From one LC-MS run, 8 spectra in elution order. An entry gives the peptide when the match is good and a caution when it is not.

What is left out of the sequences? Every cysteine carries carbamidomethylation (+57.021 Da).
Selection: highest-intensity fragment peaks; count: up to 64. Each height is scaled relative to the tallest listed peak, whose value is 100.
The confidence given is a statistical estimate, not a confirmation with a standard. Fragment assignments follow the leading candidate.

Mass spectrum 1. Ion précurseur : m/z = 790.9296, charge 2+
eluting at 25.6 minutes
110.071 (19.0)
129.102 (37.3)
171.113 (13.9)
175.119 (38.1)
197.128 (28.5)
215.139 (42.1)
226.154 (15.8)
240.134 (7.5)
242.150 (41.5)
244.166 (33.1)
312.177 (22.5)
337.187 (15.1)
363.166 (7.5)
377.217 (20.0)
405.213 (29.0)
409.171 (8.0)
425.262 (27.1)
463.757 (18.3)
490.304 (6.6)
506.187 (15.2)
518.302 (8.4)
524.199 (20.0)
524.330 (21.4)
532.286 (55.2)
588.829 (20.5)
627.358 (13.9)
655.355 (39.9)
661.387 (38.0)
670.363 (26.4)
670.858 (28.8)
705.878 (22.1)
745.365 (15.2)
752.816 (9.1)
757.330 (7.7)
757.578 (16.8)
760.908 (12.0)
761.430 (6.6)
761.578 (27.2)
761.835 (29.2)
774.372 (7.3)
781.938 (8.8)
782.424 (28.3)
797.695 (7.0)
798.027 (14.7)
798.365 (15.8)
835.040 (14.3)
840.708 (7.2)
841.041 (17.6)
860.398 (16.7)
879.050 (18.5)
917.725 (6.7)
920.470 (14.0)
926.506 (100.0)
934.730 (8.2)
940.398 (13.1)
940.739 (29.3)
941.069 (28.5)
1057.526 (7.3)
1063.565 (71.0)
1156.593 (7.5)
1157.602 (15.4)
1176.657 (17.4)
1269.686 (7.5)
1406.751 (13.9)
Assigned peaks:
926.506 y7
1063.565 y8
532.286 y8^2
242.150 b3
655.355 b6
175.119 y1
661.387 y5
405.213 b4
782.424 prec-17^2
425.262 y3
670.363 y10^2
312.177 y2
705.878 y11^2
524.330 y4
588.829 y9^2
377.217 a4
110.071 H immonium
463.757 y7^2
1176.657 y9
920.470 b8
1406.751 b12
627.358 a6
171.113 b2
518.302 b5
1156.593 b10
1269.686 b11
1057.526 b9
490.304 a5
Shortlist: {"GLAYIHHQHVLHR": "firm, 99%"}
Source protein: Cyclin-dependent kinase 15 (CDK15, Q96Q40); Taxon: Homo sapiens; Precursor neutral mass: 1579.845 Da

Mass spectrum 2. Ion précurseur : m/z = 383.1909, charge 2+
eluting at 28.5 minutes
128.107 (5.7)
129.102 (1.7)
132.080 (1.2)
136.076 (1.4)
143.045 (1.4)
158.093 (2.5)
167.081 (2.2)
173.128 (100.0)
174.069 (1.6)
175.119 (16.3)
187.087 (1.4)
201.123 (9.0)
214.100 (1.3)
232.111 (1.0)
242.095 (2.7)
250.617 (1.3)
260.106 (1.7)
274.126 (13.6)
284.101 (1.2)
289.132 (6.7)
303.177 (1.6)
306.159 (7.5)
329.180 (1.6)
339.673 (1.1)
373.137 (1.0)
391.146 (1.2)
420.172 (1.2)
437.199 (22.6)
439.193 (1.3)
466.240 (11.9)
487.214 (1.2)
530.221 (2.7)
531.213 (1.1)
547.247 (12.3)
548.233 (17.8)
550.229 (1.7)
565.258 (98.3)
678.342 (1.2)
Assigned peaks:
173.128 a2
565.258 y4
437.199 y3
548.233 y4-17
175.119 y1
547.247 y4-18
201.123 b2
306.159 y2
289.132 y2-17
158.093 y1-17
260.106 internal QM
329.180 b3
420.172 y3-17
678.342 y5
391.146 internal QMM
339.673 y5^2
232.111 internal QM-28
Shortlist: {"SIQMMR": "firm, 99%"}
Source protein: Serpin B3 (SERPINB3, P29508); Taxon: Homo sapiens; Precursor neutral mass: 764.367 Da

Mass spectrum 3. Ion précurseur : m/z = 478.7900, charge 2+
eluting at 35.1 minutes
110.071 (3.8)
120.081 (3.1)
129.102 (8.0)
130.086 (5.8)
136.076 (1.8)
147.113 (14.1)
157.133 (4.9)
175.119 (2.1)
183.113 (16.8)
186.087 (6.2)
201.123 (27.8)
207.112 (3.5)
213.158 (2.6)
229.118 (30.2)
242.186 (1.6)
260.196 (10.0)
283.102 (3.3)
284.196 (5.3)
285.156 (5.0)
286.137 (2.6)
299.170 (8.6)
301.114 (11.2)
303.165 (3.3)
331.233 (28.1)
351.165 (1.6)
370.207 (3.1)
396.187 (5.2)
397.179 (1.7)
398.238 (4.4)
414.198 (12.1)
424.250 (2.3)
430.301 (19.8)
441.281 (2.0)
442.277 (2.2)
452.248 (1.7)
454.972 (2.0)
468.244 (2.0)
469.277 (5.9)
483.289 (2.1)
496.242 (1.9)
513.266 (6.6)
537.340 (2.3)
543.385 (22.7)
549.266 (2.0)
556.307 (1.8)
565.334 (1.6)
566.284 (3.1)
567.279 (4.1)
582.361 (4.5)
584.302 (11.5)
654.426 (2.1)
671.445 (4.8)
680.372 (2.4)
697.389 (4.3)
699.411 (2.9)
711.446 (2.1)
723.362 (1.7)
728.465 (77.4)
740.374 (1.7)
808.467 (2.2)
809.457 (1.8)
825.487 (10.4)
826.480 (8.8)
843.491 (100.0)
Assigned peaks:
843.491 y8
728.465 y7
229.118 b2
331.233 y3
201.123 a2
543.385 y5
430.301 y4
147.113 y1
414.198 b4
301.114 internal N(deam)GQ
260.196 y2
299.170 internal GQL
129.102 y1-18
186.087 internal GQ
130.086 y1-17
284.196 internal LVA
396.187 b4-18
671.445 y6
398.238 internal GQLV
697.389 b7
286.137 b3
213.158 internal LV
242.186 y2-18
Shortlist: {"IN(deam)GQLVALK": "firm, 99%"}
Source protein: Cyclin-dependent kinase 15 (CDK15, Q96Q40); Taxon: Homo sapiens; Precursor neutral mass: 955.565 Da

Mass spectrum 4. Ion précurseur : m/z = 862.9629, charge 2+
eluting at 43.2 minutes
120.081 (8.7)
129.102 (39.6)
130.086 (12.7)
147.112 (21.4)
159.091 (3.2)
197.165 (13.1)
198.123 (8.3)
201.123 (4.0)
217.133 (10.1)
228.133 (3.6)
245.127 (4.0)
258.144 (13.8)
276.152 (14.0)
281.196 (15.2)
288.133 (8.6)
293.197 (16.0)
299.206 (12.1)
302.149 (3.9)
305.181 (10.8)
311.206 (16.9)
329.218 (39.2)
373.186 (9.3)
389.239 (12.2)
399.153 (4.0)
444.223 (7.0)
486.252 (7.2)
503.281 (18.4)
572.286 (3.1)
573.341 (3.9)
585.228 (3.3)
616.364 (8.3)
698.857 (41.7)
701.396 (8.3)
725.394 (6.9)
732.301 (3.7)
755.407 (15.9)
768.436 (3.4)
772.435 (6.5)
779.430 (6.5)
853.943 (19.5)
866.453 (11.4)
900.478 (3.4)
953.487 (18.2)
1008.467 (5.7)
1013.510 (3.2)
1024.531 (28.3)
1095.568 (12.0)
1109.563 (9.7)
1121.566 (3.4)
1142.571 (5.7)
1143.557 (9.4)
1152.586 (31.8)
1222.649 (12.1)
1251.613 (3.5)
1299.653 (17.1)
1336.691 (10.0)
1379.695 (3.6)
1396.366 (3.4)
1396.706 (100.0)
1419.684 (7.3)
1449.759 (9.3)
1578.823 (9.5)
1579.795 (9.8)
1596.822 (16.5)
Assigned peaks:
1396.706 y13
698.857 y13^2
129.102 y1-18
329.218 b3
1152.586 y11
1024.531 y9
147.112 y1
503.281 y4
953.487 y8
1299.653 y12
311.206 b3-18
1596.822 y15
755.407 y14^2
276.152 y2
258.144 y2-18
130.086 y1-17
389.239 y3
1222.649 b12
1095.568 y10
866.453 y7
217.133 internal PF-28
1336.691 b13
1579.795 y15-17
1109.563 b11
1578.823 b15
373.186 internal PFGA
1449.759 b14
120.081 F immonium
701.396 b7
616.364 y5
198.123 b2-18
486.252 y4-17
444.223 internal PFGAA
725.394 b14^2
779.430 y6
772.435 b8
245.127 internal PF
201.123 internal SL
573.341 b5
302.149 internal PFG
228.133 internal LN
1379.695 y13-17
Shortlist: {"KSLPFGAASSYLNLEK": "firm, 99%"}
Source protein: Cyclin-dependent kinase 15 (CDK15, Q96Q40); Taxon: Homo sapiens; Precursor neutral mass: 1723.911 Da

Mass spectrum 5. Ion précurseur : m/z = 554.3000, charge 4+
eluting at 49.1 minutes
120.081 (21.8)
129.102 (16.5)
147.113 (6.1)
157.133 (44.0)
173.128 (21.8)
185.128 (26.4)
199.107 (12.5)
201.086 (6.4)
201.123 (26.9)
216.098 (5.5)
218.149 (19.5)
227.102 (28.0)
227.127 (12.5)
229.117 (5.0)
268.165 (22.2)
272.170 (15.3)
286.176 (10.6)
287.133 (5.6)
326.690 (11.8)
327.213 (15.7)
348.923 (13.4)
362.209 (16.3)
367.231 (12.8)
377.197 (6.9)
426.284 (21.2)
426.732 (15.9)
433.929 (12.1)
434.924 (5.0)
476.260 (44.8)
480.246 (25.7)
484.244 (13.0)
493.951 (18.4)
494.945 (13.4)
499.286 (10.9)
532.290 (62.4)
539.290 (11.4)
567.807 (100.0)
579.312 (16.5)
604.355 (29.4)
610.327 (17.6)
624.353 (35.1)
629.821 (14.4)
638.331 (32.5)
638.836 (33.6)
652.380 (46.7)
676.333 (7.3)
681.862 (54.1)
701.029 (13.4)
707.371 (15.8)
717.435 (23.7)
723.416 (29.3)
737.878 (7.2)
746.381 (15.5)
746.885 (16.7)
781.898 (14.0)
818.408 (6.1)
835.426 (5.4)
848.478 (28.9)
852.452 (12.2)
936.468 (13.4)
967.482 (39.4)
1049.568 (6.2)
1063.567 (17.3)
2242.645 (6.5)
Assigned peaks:
567.807 y10^2
532.290 y9^2
681.862 y12^2
652.380 b6
476.260 y4
157.133 internal LA-28
967.482 b9
624.353 y11^2
604.355 y5
723.416 b7
848.478 y7
227.102 internal PE
201.123 internal DL-28
185.128 internal LA
717.435 y6
120.081 F immonium
426.284 b4
1063.567 y9
746.885 y13^2 M+1
362.209 b7^2
426.732 b8^2
327.213 b3
746.381 y13^2
272.170 y2
781.898 y14^2
701.029 y19^3
484.244 b9^2
199.107 internal PE-28
852.452 b8
326.690 b6^2
737.878 y13-17^2
201.086 internal EA
287.133 internal ASQ
216.098 internal SQ
835.426 b8-17
229.117 internal DL
Shortlist: {"LGRVPEAEDLASQMLKGFPR": "firm, 99%"}
Source protein: Cyclin-dependent kinase 15 (CDK15, Q96Q40); Taxon: Homo sapiens; Precursor neutral mass: 2213.171 Da

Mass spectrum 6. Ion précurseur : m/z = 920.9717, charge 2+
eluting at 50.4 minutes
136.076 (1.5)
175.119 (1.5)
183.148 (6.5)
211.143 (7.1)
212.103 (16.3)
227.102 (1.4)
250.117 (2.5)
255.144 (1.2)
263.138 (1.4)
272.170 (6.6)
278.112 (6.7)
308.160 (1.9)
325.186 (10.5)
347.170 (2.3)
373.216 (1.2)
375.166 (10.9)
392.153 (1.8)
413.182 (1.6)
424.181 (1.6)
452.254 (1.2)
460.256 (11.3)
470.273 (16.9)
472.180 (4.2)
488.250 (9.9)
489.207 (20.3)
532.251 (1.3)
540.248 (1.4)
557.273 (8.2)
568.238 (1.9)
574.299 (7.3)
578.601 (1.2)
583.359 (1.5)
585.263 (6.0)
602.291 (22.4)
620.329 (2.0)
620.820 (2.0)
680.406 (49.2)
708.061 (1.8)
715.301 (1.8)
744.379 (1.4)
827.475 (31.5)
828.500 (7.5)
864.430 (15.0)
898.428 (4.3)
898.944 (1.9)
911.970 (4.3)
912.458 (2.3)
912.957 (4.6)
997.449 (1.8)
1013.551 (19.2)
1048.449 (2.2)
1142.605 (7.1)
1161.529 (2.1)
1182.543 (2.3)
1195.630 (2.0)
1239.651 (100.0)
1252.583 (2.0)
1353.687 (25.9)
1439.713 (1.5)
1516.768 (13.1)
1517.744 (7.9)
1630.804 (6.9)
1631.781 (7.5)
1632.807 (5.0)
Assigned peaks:
1239.651 y10
680.406 y6
827.475 y7
1353.687 y11
602.291 b5
489.207 internal PNYN
1013.551 y8
470.273 y4
212.103 internal PN
864.430 y14^2
1516.768 y12
460.256 a4
375.166 internal PNY
325.186 b3
488.250 b4
574.299 a5
211.143 b2
1142.605 y9
1630.804 y13
278.112 internal NY
272.170 y2
183.148 a2
585.263 b5-17
912.957 prec-17^2 M+1
911.970 prec-18^2
250.117 internal NY-28
912.458 prec-17^2
1161.529 b9
620.329 y10^2
308.160 b3-17
715.301 internal PNYNPE
997.449 b8-17
392.153 internal NYN
413.182 internal PEW
583.359 y5
175.119 y1
136.076 Y immonium
227.102 internal PE
373.216 y3
255.144 y2-17
452.254 y4-18
Shortlist: {"LPNYNPEWFPLPTPR": "firm, 99%"}
Source protein: Cyclin-dependent kinase 15 (CDK15, Q96Q40); Taxon: Homo sapiens; Precursor neutral mass: 1839.929 Da

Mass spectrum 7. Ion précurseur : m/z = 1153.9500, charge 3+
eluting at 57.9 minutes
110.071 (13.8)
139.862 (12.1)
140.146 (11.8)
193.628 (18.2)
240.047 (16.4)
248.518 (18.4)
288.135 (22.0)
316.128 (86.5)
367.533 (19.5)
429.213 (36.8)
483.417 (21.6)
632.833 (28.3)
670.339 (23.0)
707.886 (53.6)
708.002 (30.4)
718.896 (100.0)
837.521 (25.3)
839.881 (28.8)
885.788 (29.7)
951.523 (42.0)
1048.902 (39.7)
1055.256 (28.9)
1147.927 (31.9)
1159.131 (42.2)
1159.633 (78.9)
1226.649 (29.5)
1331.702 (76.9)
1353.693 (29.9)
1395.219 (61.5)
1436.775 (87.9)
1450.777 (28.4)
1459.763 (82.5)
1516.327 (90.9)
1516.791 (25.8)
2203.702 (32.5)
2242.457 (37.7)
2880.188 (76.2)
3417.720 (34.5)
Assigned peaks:
718.896 y12^2
1436.775 y12
316.128 b2
1459.763 y25^2
1159.633 y20^2 M+1
1331.702 y23^2
1159.131 y20^2
951.523 y8
1048.902 y27^3
429.213 b3
1147.927 prec-18^3
1226.649 y10
288.135 a2
Shortlist: {"WELLQQMN(deam)VGTRPINLEPIFQGYIDSLKR": "speculative, 30%", "WELLQQMNVGTRPINLEPIFQGYIDSLKR with an M+1 precursor": "speculative, 30%", "WELLQQMNVGTRPIN(deam)LEPIFQGYIDSLKR": "speculative, 20%", "WELLQ(deam)QMNVGTRPINLEPIFQGYIDSLKR": "speculative, 5%"}
Source protein: Keratin, type II cytoskeletal 2 epidermal (KRT2, P35908); Taxon: Homo sapiens; Precursor neutral mass: 3458.828 Da

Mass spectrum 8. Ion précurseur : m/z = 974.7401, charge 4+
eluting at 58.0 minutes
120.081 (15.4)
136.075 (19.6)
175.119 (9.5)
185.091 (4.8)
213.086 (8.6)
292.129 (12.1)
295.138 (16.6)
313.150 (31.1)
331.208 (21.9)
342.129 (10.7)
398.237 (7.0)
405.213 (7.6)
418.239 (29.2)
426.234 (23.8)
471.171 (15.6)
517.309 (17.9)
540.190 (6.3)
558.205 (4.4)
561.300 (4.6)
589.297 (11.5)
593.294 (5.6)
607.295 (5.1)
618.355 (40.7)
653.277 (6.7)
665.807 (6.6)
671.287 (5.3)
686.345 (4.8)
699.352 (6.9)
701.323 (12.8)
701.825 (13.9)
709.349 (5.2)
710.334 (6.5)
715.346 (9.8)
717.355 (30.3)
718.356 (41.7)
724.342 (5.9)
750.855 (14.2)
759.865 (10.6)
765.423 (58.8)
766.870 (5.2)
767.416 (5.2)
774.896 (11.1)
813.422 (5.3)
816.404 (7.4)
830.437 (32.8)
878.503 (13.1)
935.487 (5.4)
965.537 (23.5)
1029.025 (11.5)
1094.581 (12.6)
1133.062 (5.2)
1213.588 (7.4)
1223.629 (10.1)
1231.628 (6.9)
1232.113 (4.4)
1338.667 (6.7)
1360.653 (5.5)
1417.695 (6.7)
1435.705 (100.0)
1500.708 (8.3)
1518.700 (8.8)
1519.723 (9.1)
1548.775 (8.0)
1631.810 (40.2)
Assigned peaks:
1435.705 y13
765.423 y7
718.356 y13^2
618.355 y6
1631.810 b15
313.150 internal PSQ
717.355 internal PSQLYQ
418.239 y4
426.234 internal LPSQ
965.537 y9
331.208 y3
136.075 Y immonium
517.309 y5
295.138 internal PSQ-18
471.171 internal PDEE
120.081 F immonium
750.855 b14-18^2
878.503 y8
1094.581 y10
292.129 internal YQ
589.297 internal PSQLY
1029.025 b19^2
774.896 y14^2
342.129 internal PDE
759.865 b14^2
1223.629 y11
715.346 b13-18^2
175.119 y1
1518.700 b14
213.086 internal PD
1500.708 b14-18
1548.775 y14
405.213 internal QLY
1213.588 b11
816.404 b15^2
1417.695 y13-18
1338.667 y12
724.342 b13^2
1360.653 b12
935.487 b9
671.287 internal PDEESL
1133.062 y20^2
709.349 y13-18^2
607.295 b11^2
185.091 internal PS
558.205 internal PDEES
Shortlist: {"VSAQEALVHDYFSALPSQLYQLPDEESLFTVSGVR": "firm, 99%"}
Source protein: Cyclin-dependent kinase 15 (CDK15, Q96Q40); Taxon: Homo sapiens; Precursor neutral mass: 3894.931 Da

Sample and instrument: This one is from Homo sapiens. Proteolytic enzyme: trypsin. Fragmentation mode: HCD.